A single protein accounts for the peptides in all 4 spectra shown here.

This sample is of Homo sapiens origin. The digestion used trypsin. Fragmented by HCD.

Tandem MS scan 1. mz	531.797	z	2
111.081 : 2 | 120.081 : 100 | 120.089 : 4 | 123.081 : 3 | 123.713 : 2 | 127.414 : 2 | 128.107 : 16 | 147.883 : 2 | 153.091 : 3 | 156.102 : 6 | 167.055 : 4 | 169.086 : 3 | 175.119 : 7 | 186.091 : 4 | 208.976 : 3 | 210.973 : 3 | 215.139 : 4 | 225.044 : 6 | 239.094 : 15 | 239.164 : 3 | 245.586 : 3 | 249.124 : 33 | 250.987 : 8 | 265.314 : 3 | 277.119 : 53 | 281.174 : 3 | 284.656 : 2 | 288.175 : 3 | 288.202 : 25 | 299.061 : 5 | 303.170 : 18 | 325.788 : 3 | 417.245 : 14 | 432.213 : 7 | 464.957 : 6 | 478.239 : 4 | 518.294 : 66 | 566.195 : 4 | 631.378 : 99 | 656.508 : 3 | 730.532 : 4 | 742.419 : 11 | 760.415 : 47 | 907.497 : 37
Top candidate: (+42.01)-IFELTELR [99%]
Ion assignments: 175.12 y1, 288.20 y2, 417.25 y3, 518.29 y4, 631.38 y5, 760.42 y6, 907.50 y7, 156.10 b1, 303.17 b2, 432.21 b3, 128.11 a1, 215.14 int LT, 249.12 int FE-CO, 277.12 int FE, 120.08 immonium F

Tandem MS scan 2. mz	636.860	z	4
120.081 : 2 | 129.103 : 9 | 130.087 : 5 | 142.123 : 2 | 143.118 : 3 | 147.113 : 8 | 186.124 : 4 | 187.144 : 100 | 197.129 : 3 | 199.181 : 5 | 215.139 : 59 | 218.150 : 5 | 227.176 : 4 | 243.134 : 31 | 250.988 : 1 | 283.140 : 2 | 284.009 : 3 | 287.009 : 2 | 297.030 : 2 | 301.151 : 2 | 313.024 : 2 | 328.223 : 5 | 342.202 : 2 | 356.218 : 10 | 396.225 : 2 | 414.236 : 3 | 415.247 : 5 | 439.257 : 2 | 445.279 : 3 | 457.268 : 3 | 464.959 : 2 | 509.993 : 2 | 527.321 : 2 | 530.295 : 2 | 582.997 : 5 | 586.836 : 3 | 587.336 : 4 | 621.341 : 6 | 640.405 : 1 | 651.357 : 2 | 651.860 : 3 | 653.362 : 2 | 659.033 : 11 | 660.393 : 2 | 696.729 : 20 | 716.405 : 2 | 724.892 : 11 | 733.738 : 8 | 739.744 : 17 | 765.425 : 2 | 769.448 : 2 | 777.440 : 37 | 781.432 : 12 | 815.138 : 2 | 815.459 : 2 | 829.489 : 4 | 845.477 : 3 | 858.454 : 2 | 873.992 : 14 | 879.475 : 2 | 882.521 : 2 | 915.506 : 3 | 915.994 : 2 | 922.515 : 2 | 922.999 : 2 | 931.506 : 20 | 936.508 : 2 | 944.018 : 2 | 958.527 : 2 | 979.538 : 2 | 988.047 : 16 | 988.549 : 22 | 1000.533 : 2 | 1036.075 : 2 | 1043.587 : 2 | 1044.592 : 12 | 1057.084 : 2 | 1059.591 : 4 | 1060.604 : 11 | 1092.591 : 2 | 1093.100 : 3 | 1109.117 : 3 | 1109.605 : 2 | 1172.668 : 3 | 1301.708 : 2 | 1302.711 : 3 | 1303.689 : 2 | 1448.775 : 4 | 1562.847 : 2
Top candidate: TLLEILDGKIFELTELRDNLAK [90%]
Ion assignments: 147.11 y1, 218.15 y2, 445.28 y4, 716.41 y6, 829.49 y7, 415.25 y7²⁺, 958.53 y8, 1059.59 y9, 530.30 y9²⁺, 1172.67 y10, 586.84 y10²⁺, 1301.71 y11, 651.36 y11²⁺, 1448.78 y12, 724.89 y12²⁺, 781.43 y13²⁺, 845.48 y14²⁺, 873.99 y15²⁺, 583.00 y15³⁺, 931.51 y16²⁺, 621.34 y16³⁺, 988.05 y17²⁺, 659.03 y17³⁺, 1044.59 y18²⁺, 696.73 y18³⁺, 1109.12 y19²⁺, 739.74 y19³⁺, 777.44 y20³⁺, 815.14 y21³⁺, 215.14 b2, 328.22 b3, 457.27 b4, 129.10 y1-H2O, 130.09 y1-NH3, 923.00 y16-NH3²⁺, 979.54 y17-NH3²⁺, 1036.08 y18-NH3²⁺, 197.13 b2-H2O, 439.26 b4-H2O, 187.14 a2, 186.12 int GK, 199.18 int LL-CO, 227.18 int LL, 243.13 int LE, 301.15 int DGK, 342.20 int ILD, 356.22 int LLE, 414.24 int LDGK, 120.08 immonium F, 587.34 y10²⁺ 13C, 988.55 y17²⁺ 13C, 1302.71 y11 13C

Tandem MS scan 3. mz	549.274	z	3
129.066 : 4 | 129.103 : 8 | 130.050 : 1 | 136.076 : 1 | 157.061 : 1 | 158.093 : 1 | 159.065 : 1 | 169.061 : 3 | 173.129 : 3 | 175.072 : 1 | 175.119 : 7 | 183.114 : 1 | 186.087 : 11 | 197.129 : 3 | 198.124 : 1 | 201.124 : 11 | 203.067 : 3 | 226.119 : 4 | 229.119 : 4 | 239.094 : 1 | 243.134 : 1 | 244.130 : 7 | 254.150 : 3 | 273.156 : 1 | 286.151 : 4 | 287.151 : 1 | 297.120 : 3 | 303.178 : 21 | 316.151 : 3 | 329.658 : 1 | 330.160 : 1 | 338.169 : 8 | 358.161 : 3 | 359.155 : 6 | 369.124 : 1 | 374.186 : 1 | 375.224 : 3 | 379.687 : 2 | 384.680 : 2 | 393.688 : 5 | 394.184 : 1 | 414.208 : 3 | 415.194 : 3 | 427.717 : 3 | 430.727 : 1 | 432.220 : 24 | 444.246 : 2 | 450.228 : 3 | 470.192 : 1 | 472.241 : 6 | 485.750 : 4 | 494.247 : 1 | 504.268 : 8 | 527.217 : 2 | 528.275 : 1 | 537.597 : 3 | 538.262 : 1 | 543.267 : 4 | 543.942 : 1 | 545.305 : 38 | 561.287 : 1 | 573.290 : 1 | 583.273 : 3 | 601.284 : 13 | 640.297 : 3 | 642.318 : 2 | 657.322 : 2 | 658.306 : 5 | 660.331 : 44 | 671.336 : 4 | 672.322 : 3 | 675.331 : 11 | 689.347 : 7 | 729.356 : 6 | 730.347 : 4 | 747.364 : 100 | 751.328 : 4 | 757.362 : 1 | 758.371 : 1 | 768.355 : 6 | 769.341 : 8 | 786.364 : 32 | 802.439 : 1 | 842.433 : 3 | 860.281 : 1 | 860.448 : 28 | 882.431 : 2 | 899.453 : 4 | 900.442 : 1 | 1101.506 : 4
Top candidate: N(+0.98)KDLEGQLSDLEQR [98%]
Ion assignments: 175.12 y1, 303.18 y2, 432.22 y3, 545.31 y4, 273.16 y4²⁺, 660.33 y5, 747.36 y6, 374.19 y6²⁺, 860.45 y7, 430.73 y7²⁺, 244.13 b2, 359.16 b3, 472.24 b4, 601.28 b5, 658.31 b6, 329.66 b6²⁺, 786.36 b7, 393.69 b7²⁺, 899.45 b8, 450.23 b8²⁺, 1101.51 b10, 672.32 b12²⁺, 158.09 y1-NH3, 286.15 y2-NH3, 414.21 y3-H2O, 415.19 y3-NH3, 528.28 y4-NH3, 642.32 y5-H2O, 729.36 y6-H2O, 842.43 y7-H2O, 485.75 y8-H2O²⁺, 226.12 b2-H2O, 583.27 b5-H2O, 640.30 b6-H2O, 768.36 b7-H2O, 769.34 b7-NH3, 384.68 b7-H2O²⁺, 444.25 a4, 573.29 a5, 758.37 a7, 543.27 precursor-H2O³⁺, 173.13 int LS-CO, 175.07 int SD-CO, 183.11 int LS-H2O, 186.09 int GQ, 201.12 int LS, 203.07 int SD, 229.12 int DL, 243.13 int LE, 316.15 int LSD, 358.16 int DLE

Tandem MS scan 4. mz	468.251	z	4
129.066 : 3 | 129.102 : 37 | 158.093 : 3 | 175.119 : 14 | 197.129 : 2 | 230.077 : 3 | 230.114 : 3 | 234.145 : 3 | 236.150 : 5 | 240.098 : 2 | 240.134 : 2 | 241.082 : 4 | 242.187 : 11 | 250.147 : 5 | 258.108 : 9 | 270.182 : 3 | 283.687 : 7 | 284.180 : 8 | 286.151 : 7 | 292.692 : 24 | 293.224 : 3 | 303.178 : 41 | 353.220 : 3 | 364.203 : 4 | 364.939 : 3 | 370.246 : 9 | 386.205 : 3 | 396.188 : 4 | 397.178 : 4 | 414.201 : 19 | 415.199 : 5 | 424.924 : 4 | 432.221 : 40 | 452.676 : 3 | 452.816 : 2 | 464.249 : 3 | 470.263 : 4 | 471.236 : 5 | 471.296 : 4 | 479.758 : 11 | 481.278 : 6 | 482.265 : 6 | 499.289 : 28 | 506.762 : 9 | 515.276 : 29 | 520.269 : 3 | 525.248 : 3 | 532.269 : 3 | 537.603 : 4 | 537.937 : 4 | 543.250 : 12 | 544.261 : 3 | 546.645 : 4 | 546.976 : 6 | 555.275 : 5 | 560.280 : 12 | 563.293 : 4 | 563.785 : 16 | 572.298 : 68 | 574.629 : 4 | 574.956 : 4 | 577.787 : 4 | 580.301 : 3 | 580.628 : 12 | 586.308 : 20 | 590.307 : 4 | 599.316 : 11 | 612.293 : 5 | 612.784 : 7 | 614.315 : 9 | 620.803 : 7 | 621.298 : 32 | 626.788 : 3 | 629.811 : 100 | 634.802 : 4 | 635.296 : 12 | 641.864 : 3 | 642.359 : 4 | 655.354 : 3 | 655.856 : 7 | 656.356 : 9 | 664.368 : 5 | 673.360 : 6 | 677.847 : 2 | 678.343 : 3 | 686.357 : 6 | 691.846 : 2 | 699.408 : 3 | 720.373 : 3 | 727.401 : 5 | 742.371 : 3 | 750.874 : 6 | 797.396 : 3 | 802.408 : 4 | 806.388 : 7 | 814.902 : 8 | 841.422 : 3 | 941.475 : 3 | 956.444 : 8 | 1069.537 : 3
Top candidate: LKQEIDNARELQEQR [99%]
Ion assignments: 175.12 y1, 303.18 y2, 432.22 y3, 560.28 y4, 673.36 y5, 802.41 y6, 479.76 y7²⁺, 515.28 y8²⁺, 572.30 y9²⁺, 629.81 y10²⁺, 686.36 y11²⁺, 750.87 y12²⁺, 814.90 y13²⁺, 586.31 y14³⁺, 242.19 b2, 370.25 b3, 499.29 b4, 250.15 b4²⁺, 727.40 b6, 364.20 b6²⁺, 599.32 b10²⁺, 655.86 b11²⁺, 158.09 y1-NH3, 286.15 y2-NH3, 543.25 y4-NH3, 655.35 y5-H2O, 941.48 y7-NH3, 506.76 y8-NH3²⁺, 563.29 y9-H2O²⁺, 563.79 y9-NH3²⁺, 620.80 y10-H2O²⁺, 621.30 y10-NH3²⁺, 677.85 y11-NH3²⁺, 806.39 y13-NH3²⁺, 353.22 b3-NH3, 481.28 b4-H2O, 482.27 b4-NH3, 590.31 b10-H2O²⁺, 471.30 a4, 699.41 a6, 230.08 int DN, 230.11 int QE-CO, 240.10 int QE-H2O, 258.11 int QE, 386.21 int KQE, 414.20 int IDNA, 656.36 b11²⁺ 13C, 678.34 y11-NH3²⁺ 13C

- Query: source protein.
  Homer protein homolog 1 (HOMER1, Q86YM7).

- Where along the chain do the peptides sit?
  LKQEIDNARELQEQR (270-284), NKDLEGQLSDLEQR (298-311), TLLEILDGKIFELTELRDNLAK (328-349), IFELTELR (337-344).

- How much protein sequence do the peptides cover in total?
  14%, that is 51 of 354 residues.